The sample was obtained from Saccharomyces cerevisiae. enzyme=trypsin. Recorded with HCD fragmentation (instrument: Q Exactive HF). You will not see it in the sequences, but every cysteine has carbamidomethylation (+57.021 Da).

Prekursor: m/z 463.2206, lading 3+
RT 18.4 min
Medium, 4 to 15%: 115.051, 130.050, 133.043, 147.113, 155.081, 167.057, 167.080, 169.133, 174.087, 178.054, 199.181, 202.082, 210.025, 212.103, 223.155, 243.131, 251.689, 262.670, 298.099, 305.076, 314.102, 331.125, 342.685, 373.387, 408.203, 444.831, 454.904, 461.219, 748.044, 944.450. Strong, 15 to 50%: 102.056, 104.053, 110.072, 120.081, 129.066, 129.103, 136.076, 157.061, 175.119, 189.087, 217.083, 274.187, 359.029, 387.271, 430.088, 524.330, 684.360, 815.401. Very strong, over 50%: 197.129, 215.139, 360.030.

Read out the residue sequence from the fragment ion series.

The precursor is at m/z 463.2206, its charge is 3+, and its neutral mass is 1386.640 Da.

Take water plus a proton (19.018) as the start and read the y series from the C-terminus:
y1 175.119: +156.101 = R
y2 274.187: +99.068 = V
y3 387.271: +113.084 = L/I
y4 524.330: +137.059 = H
y5 684.360: +160.030 = C(+57.02)
y6 815.401: +131.041 = M
y7 944.450: +129.049 = E
Intact peptide (MH+) less the final y ion: 443.20 = a gap of unknown composition

From these steps alone: [443.20 Da]EMCHLVR. Each L may be isoleucine.

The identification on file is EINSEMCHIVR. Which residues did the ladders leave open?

EINS accounts for the 443.20 gap (calc. 443.202).
The peptide's calculated mass is 1386.638 Da.

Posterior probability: 0.99
Ion assignments: y1 +R at 175.119; y2 +V at 274.187; y3 +I at 387.271; y4 +H at 524.330; y4++ at 262.670; y5 +C at 684.360; y5++ at 342.685; y6 +M at 815.401; y6++ at 408.203; y7 +E at 944.450; b2 +EI at 243.131; a1 at 102.056; a2 at 215.139; int. NS-CO at 174.087; int. SE-CO at 189.087; int. NS at 202.082; int. SE at 217.083; int. NSE at 331.125; Imm-M at 104.053; Imm-H at 110.072; Imm-C(cam) at 133.043